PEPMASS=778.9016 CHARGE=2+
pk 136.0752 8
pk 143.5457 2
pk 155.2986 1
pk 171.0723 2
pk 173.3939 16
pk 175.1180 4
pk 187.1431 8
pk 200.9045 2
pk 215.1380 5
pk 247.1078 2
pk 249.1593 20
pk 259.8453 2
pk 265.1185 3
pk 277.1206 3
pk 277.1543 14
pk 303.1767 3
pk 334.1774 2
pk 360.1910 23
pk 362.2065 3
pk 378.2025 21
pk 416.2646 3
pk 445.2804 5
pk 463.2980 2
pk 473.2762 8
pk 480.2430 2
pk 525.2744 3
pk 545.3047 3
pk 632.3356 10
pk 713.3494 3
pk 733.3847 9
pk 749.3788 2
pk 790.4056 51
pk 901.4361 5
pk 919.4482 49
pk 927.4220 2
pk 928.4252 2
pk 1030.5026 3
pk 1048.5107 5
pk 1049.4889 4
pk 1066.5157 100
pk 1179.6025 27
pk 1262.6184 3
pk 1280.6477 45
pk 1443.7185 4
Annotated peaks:
1066.5157 y9
790.4056 y7
919.4482 y8
1280.6477 y11
1179.6025 y10
360.1910 b3-H2O
378.2025 b3
249.1593 a2
277.1543 b2
632.3356 y5
733.3847 y6
136.0752 imm Y
187.1431 int(TI-CO)
473.2762 b4-H2O
901.4361 y8-H2O
1048.5107 y9-H2O
215.1380 int(TI)
175.1180 y1
1443.7185 y12
1049.4889 y9-NH3
416.2646 y3
545.3047 y4
277.1206 int(FE)
265.1185 int(YT)
362.2065 int(TIF)
713.3494 y12-H2O++
525.2744 int(YTIF)
303.1767 y2
247.1078 int(YT-H2O)
Putative IDs:
* IYTIFEGTSEIQR 99%
Modifications: none | Bonds covered: 12 of 12 | Order not shown by the fragments: none

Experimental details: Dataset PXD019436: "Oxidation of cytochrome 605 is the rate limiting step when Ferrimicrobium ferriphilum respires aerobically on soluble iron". Sampled organism(s): Ferrimicrobium acidiphilum DSM 19497. Sample conditions: run type: fraction series; strain: DSM 19497; material: cells; fraction: basic reverse phase fraction 11. Cleavage enzyme: trypsin. MS/MS on Orbitrap Fusion, fragmentation by HCD.